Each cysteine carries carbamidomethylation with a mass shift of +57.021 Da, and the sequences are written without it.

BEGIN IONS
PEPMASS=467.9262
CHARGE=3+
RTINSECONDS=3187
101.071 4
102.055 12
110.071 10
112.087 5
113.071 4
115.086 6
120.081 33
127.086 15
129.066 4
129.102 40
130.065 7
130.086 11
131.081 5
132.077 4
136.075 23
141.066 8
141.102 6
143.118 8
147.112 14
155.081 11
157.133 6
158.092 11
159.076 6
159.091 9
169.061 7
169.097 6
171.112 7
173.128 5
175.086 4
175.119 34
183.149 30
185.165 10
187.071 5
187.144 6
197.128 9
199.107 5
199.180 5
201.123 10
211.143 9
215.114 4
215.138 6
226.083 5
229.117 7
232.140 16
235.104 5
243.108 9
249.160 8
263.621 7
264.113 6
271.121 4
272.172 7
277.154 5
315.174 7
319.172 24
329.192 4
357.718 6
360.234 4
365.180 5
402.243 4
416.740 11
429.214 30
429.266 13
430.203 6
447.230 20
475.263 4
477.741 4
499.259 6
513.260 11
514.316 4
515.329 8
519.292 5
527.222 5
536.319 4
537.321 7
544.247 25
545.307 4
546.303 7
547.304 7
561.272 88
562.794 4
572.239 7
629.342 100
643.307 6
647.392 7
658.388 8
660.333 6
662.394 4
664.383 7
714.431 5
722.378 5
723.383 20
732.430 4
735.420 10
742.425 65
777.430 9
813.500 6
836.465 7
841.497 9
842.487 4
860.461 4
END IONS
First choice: MRLIDLVNQSGR, secure
Cleavages seen: 8 of 11
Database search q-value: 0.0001
Neutral mass: 1400.757 Da
Stretches of unproven order: M1-I4
Annotated peaks: [(101.071, "imm. Q"), (112.087, "imm. R-NH3"), (158.092, "y1-NH3"), (175.119, "y1"), (201.123, "int(ID-CO)"), (215.114, "y2-NH3"), (229.117, "int(ID)"), (232.140, "y2"), (243.108, "int(NQ)"), (271.121, "b2-NH3"), (315.174, "b5²⁺"), (319.172, "y3"), (430.203, "y4-NH3"), (447.230, "y4"), (514.316, "b4"), (544.247, "y5-NH3"), (561.272, "y5"), (629.342, "b5"), (714.431, "a6"), (742.425, "b6"), (813.500, "a7"), (841.497, "b7")]

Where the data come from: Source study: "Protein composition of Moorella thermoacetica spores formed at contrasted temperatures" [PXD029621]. The sample was sourced from Moorella thermoacetica ATCC 39073. The sample: strain: ATCC 39073; material: spores; treatment: sporulation at 55 °C; medium: meat liver agar; extract: total spore protein extract. Proteins were subjected to digestion with trypsin. Instrument: Exactive Plus; fragmentation: HCD.